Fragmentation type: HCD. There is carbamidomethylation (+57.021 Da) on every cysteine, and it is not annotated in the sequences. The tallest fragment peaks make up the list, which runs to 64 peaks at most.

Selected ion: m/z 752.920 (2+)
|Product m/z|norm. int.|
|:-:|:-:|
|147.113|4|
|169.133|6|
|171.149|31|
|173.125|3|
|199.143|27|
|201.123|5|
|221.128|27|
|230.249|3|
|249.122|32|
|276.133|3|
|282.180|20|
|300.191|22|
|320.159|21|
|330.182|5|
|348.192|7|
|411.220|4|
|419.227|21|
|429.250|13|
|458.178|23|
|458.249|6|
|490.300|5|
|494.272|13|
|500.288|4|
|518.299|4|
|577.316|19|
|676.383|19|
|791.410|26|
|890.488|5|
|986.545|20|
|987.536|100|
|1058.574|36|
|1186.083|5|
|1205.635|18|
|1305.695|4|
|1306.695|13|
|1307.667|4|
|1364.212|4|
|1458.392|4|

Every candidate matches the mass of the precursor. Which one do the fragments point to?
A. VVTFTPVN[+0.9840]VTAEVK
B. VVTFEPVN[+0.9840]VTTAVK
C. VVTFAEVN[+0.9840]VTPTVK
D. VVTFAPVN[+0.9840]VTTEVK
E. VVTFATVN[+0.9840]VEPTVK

Best fit: D
Totals of matched b and y ions: 6 for A, 6 for B, 9 for C, 13 for D and 9 for E.

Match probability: 99%
Explained peaks:
y1 +K	147.11
y5	577.32
y6 +V	676.38
y7 +N[+0.9840]	791.41
y8 +V	890.49
y9 +P	987.54
y9^2+	494.27
y10 +A	1058.57
y11 +F	1205.64
y12 +T	1306.70
b2 +VV	199.14
b3 +T	300.19
b5 +FA	518.30
b3-H2O	282.18
b4-H2O	429.25
b5-H2O	500.29
a2	171.15
a5	490.30
internal-VT	201.12
internal-TF-CO	221.13
internal-TF	249.12
internal-TFA	320.16
internal-VTF-H2O	330.18
internal-VTF	348.19
internal-PVN[+0.9840]V	411.22
internal-VTFA	419.23